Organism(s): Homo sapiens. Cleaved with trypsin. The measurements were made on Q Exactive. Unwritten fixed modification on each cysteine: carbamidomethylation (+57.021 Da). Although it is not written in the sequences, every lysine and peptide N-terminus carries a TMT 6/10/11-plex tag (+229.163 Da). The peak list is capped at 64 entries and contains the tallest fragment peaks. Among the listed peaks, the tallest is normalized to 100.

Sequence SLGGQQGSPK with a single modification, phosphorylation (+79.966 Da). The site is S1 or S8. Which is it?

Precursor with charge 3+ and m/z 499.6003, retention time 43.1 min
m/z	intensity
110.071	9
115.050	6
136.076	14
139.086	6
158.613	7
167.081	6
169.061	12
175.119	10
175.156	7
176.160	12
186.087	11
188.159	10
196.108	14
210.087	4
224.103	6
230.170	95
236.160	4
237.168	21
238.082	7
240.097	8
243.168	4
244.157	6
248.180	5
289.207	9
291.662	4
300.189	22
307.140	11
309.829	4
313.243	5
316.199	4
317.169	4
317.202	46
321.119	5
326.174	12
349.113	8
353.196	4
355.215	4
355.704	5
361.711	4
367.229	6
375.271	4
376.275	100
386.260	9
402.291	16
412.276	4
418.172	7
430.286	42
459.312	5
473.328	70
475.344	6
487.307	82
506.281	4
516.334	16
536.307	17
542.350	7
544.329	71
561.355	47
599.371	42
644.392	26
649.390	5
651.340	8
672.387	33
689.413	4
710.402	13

The ions b1 at 317.202, b3 at 487.307 and b4 at 544.329 fit S8 and not S1. The location is S8: SLGGQQGS(+79.97)PK.

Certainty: very strong
Identified fragments:
115.050: internal-GG
186.087: internal-GQ
230.170: whole tag
237.168: y2^2
289.207: a1
300.189: y4-H3PO4^2
317.202: b1
376.275: y1
402.291: a2
412.276: b2-H2O
430.286: b2
459.312: a3
473.328: y2
487.307: b3
516.334: a4
542.350: y3-H3PO4
544.329: b4
599.371: y4-H3PO4
644.392: a5
672.387: b5